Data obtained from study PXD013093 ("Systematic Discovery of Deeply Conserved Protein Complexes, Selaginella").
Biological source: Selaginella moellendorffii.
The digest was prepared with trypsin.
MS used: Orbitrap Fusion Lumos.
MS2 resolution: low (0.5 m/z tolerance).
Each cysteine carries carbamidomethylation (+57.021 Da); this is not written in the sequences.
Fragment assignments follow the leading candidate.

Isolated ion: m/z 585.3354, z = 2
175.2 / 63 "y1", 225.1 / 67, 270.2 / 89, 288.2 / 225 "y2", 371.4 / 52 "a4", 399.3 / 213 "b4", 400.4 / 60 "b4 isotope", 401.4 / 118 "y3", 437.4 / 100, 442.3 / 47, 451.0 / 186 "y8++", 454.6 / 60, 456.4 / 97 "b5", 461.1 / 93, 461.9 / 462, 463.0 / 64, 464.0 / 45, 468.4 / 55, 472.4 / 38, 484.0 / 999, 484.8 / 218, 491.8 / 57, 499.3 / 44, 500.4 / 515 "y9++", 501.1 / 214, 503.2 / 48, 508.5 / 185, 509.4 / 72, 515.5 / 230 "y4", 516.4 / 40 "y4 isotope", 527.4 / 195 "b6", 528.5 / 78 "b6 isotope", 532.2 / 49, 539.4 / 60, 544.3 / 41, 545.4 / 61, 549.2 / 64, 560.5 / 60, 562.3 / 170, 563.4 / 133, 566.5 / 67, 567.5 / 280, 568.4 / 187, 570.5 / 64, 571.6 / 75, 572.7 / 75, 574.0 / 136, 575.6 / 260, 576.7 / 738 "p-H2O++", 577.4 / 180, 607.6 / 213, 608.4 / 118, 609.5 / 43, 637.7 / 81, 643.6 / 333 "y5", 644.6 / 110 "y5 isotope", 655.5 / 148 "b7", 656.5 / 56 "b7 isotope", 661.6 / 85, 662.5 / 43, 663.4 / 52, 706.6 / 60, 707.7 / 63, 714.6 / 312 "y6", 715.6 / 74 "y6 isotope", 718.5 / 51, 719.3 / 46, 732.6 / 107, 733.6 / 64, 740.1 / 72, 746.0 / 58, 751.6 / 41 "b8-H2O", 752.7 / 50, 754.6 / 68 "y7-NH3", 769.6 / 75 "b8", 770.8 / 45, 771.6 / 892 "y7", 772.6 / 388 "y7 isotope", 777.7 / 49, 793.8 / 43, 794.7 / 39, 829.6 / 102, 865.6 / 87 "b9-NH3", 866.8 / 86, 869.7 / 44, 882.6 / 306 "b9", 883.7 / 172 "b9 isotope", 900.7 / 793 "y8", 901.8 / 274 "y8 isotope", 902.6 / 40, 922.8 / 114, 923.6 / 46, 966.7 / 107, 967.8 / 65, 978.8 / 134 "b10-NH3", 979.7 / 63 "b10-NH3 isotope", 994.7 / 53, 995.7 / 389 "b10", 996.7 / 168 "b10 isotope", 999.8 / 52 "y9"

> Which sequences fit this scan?
1) GLVEGAQNIIR (0.99)

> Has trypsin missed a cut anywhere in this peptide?
None were missed.

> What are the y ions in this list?
y1, y2, y3, y4, y5, y6, y7, y8 and y9.

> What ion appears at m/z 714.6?
The identity of the m/z 714.6 peak is y6: the last 6 residues (AQNIIR), charge 1+.

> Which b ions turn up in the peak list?
b4, b5, b6, b7, b8, b9 and b10.